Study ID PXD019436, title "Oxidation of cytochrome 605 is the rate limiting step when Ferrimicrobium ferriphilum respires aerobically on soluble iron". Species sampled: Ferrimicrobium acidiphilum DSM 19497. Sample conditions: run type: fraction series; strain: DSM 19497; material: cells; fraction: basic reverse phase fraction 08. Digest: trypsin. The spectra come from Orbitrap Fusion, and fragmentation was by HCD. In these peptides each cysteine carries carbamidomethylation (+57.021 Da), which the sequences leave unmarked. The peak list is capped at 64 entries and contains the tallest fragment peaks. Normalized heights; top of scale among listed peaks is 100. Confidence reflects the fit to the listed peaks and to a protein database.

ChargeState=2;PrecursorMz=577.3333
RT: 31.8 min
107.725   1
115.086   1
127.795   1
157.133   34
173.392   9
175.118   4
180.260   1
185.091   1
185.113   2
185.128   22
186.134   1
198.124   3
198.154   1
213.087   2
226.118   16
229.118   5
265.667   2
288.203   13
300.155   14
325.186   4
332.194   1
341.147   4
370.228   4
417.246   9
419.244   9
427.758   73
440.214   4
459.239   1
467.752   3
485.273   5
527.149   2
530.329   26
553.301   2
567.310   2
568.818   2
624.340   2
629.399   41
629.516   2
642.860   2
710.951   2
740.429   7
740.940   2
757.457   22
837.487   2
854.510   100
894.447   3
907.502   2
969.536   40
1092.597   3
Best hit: ALDPQVIELR
Confidence in the match: 0.99
PTMs: none | Error: +1.5 ppm | Matched intensity: 91% | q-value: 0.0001 | Species: Ferrimicrobium acidiphilum | Observed mass: 1152.652 Da
Peaks accounted for: a(2) at 157.133, y(1) at 175.118, internal-DP-28 at 185.091, b(2) at 185.128, internal-PQ-28 at 198.124, internal-DP at 213.087, internal-PQ at 226.118, internal-LD at 229.118, y(2) at 288.203, b(3) at 300.155, internal-PQV at 325.186, internal-DPQ at 341.147, y(6)-18^2 at 370.228, y(3) at 417.246, y(7)-17^2 at 419.244, y(7)^2 at 427.758, internal-DPQV at 440.214, y(8)^2 at 485.273, y(4) at 530.329, internal-PQVIE at 567.310, precursor-17^2 at 568.818, b(6) at 624.340, y(5) at 629.399, y(6)-17 at 740.429, y(6) at 757.457, y(7)-17 at 837.487, y(7) at 854.510, y(8) at 969.536